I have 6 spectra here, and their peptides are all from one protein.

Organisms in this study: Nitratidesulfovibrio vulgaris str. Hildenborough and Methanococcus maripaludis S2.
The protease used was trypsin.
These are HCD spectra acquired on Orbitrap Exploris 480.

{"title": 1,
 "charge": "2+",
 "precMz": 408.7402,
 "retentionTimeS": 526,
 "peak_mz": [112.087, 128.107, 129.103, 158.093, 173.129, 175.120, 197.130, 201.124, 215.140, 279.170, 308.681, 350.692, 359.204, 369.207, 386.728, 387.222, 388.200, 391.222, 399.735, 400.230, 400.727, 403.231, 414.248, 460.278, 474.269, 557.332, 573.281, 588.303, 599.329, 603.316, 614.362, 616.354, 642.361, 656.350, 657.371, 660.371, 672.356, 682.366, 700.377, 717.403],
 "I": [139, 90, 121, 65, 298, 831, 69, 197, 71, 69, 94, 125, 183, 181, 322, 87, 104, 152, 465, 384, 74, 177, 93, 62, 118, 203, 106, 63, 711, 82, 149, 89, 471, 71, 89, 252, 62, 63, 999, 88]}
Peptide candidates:
#1 VTGRVER - strong
Peak identities: 112.087 (imm R-NH3), 158.093 (y1-NH3), 173.129 (a2), 175.120 (y1), 201.124 (b2), 308.681 (y5^2), 350.692 (y6-NH3^2), 359.204 (y6^2), 399.735 (p-H2O^2), 400.230 (p-NH3^2), 403.231 (y3), 414.248 (b4), 599.329 (y5-NH3), 614.362 (a6), 616.354 (y5), 642.361 (b6), 700.377 (y6-NH3), 717.403 (y6)

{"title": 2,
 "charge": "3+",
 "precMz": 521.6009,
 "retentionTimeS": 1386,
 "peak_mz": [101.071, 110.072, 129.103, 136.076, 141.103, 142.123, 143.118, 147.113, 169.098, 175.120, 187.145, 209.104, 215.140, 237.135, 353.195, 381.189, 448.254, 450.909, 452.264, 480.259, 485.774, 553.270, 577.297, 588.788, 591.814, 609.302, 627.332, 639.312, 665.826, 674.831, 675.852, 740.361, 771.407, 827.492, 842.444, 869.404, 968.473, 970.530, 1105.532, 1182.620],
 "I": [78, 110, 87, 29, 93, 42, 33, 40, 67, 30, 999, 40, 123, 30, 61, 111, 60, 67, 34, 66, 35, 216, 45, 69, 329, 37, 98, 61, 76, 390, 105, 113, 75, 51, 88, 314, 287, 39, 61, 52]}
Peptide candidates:
#1 TIATAHVEYETATR - very strong
Peak identities: 110.072 (imm H), 136.076 (imm Y), 175.120 (y1), 187.145 (a2), 209.104 (internal-AH), 215.140 (b2), 237.135 (internal-HV), 381.189 (internal-ATAH), 448.254 (y4), 553.270 (y9^2), 577.297 (y5), 588.788 (y10^2), 639.312 (y11^2), 665.826 (y12-H2O^2), 674.831 (y12^2), 740.361 (y6), 869.404 (y7), 968.473 (y8), 1105.532 (y9)

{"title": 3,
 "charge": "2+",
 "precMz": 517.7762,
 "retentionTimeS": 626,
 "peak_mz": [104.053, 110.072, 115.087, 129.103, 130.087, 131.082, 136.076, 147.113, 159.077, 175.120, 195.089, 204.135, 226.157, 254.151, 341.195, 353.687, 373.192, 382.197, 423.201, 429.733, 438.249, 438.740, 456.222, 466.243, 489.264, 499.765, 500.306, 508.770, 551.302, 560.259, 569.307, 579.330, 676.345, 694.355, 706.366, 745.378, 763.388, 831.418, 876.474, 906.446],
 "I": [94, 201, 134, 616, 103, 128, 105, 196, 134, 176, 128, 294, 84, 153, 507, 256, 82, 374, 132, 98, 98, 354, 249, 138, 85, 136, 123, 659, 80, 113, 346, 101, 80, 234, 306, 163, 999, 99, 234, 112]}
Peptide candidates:
#1 GTIGHIDHGK - very strong
Peak identities: 110.072 (imm H), 129.103 (y1-H2O), 130.087 (y1-NH3), 131.082 (a2), 147.113 (y1), 159.077 (b2), 195.089 (internal-GH), 204.135 (y2), 254.151 (b3-H2O), 341.195 (y3), 353.687 (y6^2), 373.192 (y7-H2O^2), 382.197 (y7^2), 423.201 (internal-GHID), 429.733 (y8-H2O^2), 438.249 (a5), 438.740 (y8^2), 456.222 (y4), 466.243 (b5), 489.264 (y9^2), 508.770 (p-H2O^2), 569.307 (y5), 579.330 (b6), 676.345 (b7-H2O), 694.355 (b7), 706.366 (y6), 745.378 (y7-H2O), 763.388 (y7), 831.418 (b8), 876.474 (y8)

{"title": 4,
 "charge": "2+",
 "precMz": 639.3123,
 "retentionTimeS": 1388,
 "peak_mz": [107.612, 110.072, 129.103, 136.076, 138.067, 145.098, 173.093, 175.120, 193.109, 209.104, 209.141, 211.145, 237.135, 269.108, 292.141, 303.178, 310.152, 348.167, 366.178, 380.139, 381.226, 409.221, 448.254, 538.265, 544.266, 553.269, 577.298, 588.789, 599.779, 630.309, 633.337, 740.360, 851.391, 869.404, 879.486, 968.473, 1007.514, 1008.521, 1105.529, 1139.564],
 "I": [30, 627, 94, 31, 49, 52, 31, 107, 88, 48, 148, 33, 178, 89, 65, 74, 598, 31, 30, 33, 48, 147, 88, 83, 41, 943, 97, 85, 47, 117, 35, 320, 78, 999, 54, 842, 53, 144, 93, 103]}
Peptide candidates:
#1 TAHVEYETATR - very strong
Peak identities: 110.072 (imm H), 136.076 (imm Y), 145.098 (a2), 173.093 (b2), 175.120 (y1), 209.104 (internal-AH), 209.141 (internal-HV-CO), 237.135 (internal-HV), 292.141 (b3-H2O), 310.152 (b3), 348.167 (internal-HVE-H2O), 366.178 (internal-HVE), 381.226 (a4), 409.221 (b4), 448.254 (y4), 538.265 (b5), 544.266 (y9-H2O^2), 553.269 (y9^2), 577.298 (y5), 588.789 (y10^2), 630.309 (p-H2O^2), 740.360 (y6), 851.391 (y7-H2O), 869.404 (y7), 968.473 (y8), 1105.529 (y9)

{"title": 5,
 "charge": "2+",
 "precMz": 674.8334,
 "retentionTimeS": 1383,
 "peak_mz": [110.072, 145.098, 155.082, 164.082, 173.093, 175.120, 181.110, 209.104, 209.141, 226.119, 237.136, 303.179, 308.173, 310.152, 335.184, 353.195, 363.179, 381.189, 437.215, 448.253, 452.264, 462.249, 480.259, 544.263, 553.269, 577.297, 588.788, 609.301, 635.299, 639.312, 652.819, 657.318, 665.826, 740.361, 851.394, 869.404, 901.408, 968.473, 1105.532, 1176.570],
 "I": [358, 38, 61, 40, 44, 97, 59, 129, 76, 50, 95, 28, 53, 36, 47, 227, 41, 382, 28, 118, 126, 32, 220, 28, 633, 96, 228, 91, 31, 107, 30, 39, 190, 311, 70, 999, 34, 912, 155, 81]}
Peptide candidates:
#1 ATAHVEYETATR - very strong
Peak identities: 110.072 (imm H), 145.098 (a2), 155.082 (b2-H2O), 173.093 (b2), 175.120 (y1), 181.110 (internal-AH-CO), 209.104 (internal-AH), 209.141 (internal-HV-CO), 226.119 (b3-H2O), 237.136 (internal-HV), 308.173 (internal-AHV), 310.152 (internal-TAH), 353.195 (a4), 363.179 (b4-H2O), 381.189 (b4), 437.215 (internal-AHVE), 448.253 (y4), 452.264 (a5), 462.249 (b5-H2O), 480.259 (b5), 544.263 (y9-H2O^2), 553.269 (y9^2), 577.297 (y5), 588.788 (y10^2), 609.301 (b6), 639.312 (y11^2), 665.826 (p-H2O^2), 740.361 (y6), 851.394 (y7-H2O), 869.404 (y7), 901.408 (b8), 968.473 (y8), 1105.532 (y9), 1176.570 (y10)

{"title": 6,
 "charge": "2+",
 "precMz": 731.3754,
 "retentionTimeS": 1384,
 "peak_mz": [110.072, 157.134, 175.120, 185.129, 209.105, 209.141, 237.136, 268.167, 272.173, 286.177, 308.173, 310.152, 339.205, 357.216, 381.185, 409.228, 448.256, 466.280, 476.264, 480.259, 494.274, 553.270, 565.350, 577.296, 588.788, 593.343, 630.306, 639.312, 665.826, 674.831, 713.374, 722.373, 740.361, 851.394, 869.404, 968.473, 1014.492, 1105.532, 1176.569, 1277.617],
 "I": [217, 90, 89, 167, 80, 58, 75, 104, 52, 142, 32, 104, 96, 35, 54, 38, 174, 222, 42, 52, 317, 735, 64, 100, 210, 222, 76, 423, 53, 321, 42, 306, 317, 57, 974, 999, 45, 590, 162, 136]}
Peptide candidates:
#1 IATAHVEYETATR - very strong
Peak identities: 110.072 (imm H), 157.134 (a2), 175.120 (y1), 185.129 (b2), 209.105 (internal-AH), 209.141 (internal-HV-CO), 237.136 (internal-HV), 268.167 (b3-H2O), 286.177 (b3), 308.173 (internal-AHV), 310.152 (internal-TAH), 339.205 (b4-H2O), 357.216 (b4), 448.256 (y4), 466.280 (a5), 476.264 (b5-H2O), 494.274 (b5), 553.270 (y9^2), 565.350 (a6), 577.296 (y5), 588.788 (y10^2), 593.343 (b6), 630.306 (y11-H2O^2), 639.312 (y11^2), 665.826 (y12-H2O^2), 674.831 (y12^2), 740.361 (y6), 851.394 (y7-H2O), 869.404 (y7), 968.473 (y8), 1014.492 (b9), 1105.532 (y9), 1176.569 (y10), 1277.617 (y11)

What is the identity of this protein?
Elongation factor Tu (tuf, Q727D5, Nitratidesulfovibrio vulgaris).

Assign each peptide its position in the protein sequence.
GTIGHIDHGK (16-25), TIATAHVEYETATR (62-75), IATAHVEYETATR (63-75), ATAHVEYETATR (64-75), TAHVEYETATR (65-75), VTGRVER (231-237).

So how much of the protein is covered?
The sequence coverage is 31 of 397 residues, equal to 8%.